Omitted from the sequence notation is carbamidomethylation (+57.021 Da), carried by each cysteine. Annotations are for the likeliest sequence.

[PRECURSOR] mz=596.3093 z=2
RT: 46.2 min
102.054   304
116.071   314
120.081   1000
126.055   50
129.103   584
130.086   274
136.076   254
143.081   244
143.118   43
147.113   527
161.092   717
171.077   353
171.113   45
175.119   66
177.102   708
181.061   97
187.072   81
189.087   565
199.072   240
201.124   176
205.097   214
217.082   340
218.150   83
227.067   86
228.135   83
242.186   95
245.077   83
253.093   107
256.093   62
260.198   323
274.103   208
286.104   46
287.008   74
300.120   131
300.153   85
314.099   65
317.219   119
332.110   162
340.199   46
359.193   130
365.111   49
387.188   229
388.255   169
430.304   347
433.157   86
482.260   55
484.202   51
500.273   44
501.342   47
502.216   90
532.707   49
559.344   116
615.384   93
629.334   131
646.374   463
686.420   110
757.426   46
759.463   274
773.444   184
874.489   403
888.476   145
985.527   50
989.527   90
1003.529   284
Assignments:
147.11  y1
260.20  y2
430.30  y4
559.34  y5
646.37  y6
759.46  y7
874.49  y8
1003.53  y9
189.09  b2
433.16  b4
129.10  y1-H2O
130.09  y1-NH3
242.19  y2-H2O
985.53  y9-H2O
171.08  b2-H2O
300.12  b3-H2O
161.09  a2
256.09  int(SEG-H2O)
274.10  int(SEG)
300.15  int(EGL)
314.10  int(SED-H2O)
332.11  int(SED)
387.19  int(LSEG)
102.05  imm(E)
Match: TSEDLSEGLLK, 99%
Calculated mass: 1190.6030 Da
Precursor error: +0.8 ppm
Share of listed intensity explained: 52%
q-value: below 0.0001
Source protein: Tetratricopeptide repeat protein (FUT82_15070, A0A0B7GWD4)
Precursor neutral mass: 1190.604 Da
Order taken from the database: T1-S2, G8-L9

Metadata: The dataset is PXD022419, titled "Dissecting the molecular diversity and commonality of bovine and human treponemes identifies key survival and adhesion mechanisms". Sample conditions: material: cell pellet. Digestion protease: trypsin. Acquisition instrument: Q Exactive.